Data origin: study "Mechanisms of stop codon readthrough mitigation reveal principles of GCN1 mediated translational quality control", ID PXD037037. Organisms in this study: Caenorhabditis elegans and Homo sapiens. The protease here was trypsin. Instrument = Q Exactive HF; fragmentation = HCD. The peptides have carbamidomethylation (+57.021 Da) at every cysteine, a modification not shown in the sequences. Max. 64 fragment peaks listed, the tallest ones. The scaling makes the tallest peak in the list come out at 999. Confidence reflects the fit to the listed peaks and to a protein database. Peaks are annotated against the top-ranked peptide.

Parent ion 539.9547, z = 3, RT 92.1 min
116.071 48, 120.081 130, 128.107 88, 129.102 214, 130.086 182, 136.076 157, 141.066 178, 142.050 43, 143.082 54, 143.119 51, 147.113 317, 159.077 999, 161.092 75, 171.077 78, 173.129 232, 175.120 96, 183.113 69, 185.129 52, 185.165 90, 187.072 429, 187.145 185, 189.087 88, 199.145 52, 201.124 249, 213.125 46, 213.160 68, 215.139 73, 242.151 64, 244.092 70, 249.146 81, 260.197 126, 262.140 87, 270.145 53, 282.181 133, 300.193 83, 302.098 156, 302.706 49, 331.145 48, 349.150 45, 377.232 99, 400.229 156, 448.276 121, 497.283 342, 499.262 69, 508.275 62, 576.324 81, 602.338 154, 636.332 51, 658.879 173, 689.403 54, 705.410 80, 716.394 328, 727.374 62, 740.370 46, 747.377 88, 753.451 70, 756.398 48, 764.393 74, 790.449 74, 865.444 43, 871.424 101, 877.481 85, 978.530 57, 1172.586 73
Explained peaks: 129.102: y1-H2O, 130.086: y1-NH3, 147.113: y1, 159.077: a2, 187.072: b2, 260.197: y2, 302.098: b3, 448.276: y4, 499.262: int. DLNR, 602.338: y11²⁺, 658.879: y12²⁺, 705.410: y7, 716.394: y13²⁺, 727.374: b14-H2O²⁺
Ranked matches:
* DADLNRVESGISTIK: high
Mods: none; Calculated mass: 1616.8370 Da; Mass error: +3.3 ppm; Protein: Peroxisomal membrane protein PEX14 (prx-14, Q93930); Protein positions: 173-187; Taxon: Caenorhabditis elegans; Observed mass: 1616.842 Da
Probable second peptide in the scan: VTIQQFVDK, 2+, precursor 539.30. Ions: 201.124: b2, 262.140: y2, 508.275: y4, 636.332: y5, 764.393: y6, 877.481: y7, 978.530: y8